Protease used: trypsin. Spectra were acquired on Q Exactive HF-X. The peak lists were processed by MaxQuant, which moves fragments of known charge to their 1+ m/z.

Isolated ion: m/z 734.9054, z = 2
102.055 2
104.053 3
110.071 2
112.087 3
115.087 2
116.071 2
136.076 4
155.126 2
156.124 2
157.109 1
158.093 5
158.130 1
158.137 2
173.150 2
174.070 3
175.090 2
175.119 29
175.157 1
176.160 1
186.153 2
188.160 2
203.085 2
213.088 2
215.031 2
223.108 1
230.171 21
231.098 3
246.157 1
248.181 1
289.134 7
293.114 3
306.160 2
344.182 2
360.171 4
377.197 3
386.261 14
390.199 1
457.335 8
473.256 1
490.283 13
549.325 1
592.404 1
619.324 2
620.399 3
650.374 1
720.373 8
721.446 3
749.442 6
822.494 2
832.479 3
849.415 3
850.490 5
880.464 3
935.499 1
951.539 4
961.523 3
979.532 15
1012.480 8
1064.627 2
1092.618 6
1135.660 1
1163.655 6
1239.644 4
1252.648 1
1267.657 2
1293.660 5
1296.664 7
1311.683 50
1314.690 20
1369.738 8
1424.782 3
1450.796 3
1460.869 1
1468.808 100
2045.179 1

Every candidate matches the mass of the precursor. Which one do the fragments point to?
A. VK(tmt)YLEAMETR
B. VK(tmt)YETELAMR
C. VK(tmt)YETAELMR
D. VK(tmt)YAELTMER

(B)
Matched b and y ions: 6 for A, 16 for B, 12 for C and 6 for D.

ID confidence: 99%
Peaks accounted for: 102.06 imm E; 104.05 imm M; 112.09 imm R-NH3; 136.08 imm Y; 157.11 y_1-H2O+; 158.09 y_1-NH3+; 175.12 y_1+; 230.17 whole tag; 289.13 y_2-NH3+; 306.16 y_2+; 344.18 int(TEL); 360.17 y_3-NH3+; 377.20 y_3+; 457.34 b_2+; 473.26 y_4-NH3+; 490.28 y_4+; 592.40 a_3+; 619.32 y_5+; 620.40 b_3+; 650.37 int(K(tmt)YE); 720.37 y_6+; 721.45 a_4+; 749.44 b_4+; 822.49 a_5+; 832.48 b_5-H2O+; 849.42 y_7+; 850.49 b_5+; 951.54 a_6+; 961.52 b_6-H2O+; 979.53 b_6+; 1012.48 y_8+; 1064.63 a_7+; 1092.62 b_7+; 1135.66 a_8+; 1163.66 b_8+; 1369.74 y_9+; 1468.81 prec+